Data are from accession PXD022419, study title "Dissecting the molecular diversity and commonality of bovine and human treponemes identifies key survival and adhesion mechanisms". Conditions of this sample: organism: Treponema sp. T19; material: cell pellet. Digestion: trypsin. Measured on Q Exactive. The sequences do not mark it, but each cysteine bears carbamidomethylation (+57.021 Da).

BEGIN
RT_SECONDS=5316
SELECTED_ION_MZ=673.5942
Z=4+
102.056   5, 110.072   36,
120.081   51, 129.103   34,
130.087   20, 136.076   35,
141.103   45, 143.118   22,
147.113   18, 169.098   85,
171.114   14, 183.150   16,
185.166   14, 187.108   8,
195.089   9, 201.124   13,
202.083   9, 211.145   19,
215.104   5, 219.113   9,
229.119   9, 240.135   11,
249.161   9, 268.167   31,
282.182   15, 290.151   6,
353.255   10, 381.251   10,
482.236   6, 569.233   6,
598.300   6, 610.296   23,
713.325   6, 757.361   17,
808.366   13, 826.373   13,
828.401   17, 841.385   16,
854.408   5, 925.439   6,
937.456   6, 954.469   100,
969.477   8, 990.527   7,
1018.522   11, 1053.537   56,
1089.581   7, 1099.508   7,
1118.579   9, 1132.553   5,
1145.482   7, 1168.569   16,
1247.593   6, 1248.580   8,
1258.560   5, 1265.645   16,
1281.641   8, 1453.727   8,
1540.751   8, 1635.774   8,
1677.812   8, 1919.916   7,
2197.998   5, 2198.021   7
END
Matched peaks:
- 147.113: y1
- 954.469: y7
- 1053.537: y8
- 1168.569: y9
- 1281.641: y10
- 1453.727: y12
- 1540.751: y13
- 1677.812: y14
- 1919.916: y17
- 2198.021: y19
- 1099.508: y19^2
- 211.145: b2
- 282.182: b3
- 381.251: b4
- 129.103: y1-H2O
- 130.087: y1-NH3
- 937.456: y7-NH3
- 183.150: a2
- 353.255: a4
- 141.103: int. PA-CO
- 143.118: int. AV-CO
- 169.098: int. PA
- 171.114: int. AV
- 187.108: int. DV-CO
- 201.124: int. ID-CO
- 215.104: int. DV
- 229.119: int. ID
- 268.167: int. PAV
- 808.366: int. PYRDFE
- 102.056: imm E
- 110.072: imm H
- 120.081: imm F
- 136.076: imm Y
Candidate peptides:
1. LPAVIYDNAGHSTAIDVPYRDFEK	confident
Intensity explained: 72%
Protein match: Large ribosomal subunit protein bL25 (rplY, A0AA87TEQ7)
Neutral mass: 2690.348 Da
Another precursor seems to contribute: HGSSIQFAVAGEEIKDLSK (3+, m/z 672.69): b2 195.089, b5 482.236, b6 610.296, b7 757.361, b8 828.401, y10 1089.581